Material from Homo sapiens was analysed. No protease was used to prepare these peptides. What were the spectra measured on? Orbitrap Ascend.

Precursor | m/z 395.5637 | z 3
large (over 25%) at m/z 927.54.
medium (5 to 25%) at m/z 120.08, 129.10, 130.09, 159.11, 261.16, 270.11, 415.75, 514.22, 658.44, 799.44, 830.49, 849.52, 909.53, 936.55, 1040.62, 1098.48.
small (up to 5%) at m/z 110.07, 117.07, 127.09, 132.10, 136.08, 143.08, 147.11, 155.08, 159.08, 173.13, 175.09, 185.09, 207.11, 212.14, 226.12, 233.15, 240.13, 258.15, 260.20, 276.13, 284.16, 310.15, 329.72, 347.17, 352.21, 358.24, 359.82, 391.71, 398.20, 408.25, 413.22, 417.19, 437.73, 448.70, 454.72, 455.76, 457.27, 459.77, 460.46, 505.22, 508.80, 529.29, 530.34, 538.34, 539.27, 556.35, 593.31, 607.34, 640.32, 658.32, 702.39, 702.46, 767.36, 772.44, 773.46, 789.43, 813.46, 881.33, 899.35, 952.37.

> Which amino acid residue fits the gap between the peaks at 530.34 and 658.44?
The step is 128.10; lysine (K) has residue mass 128.09 and matches it.

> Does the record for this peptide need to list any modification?
The answer is no.

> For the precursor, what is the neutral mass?
Multiplying (m/z − 1.00728) by 3 gives a neutral mass of 1183.669 Da.

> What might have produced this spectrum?
GSLPGDKIRNK, 99%

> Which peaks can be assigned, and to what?
y1: 147.11
y2: 261.16
y4: 530.34
y5: 658.44
y5^2: 329.72
y6: 773.46
y7: 830.49
y7^2: 415.75
y8: 927.54
y9: 1040.62
b3: 258.15
y1-18: 129.10
y1-17: 130.09
y7-17: 813.46
y8-18: 909.53
y8-17^2: 455.76
b3-18: 240.13
a2: 117.07
int(PG-28): 127.09
int(PG): 155.08
int(PGD): 270.11
int(PGDK): 398.20

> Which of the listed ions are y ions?
y1, y2, y4, y5, y6, y7, y8 and y9.

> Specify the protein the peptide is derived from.
Protein PRR14L (PRR14L, Q5THK1), residues 865 to 875.

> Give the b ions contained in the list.
b3.

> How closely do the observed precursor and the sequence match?
Calculated m/z: 395.5630; error: +1.6 ppm.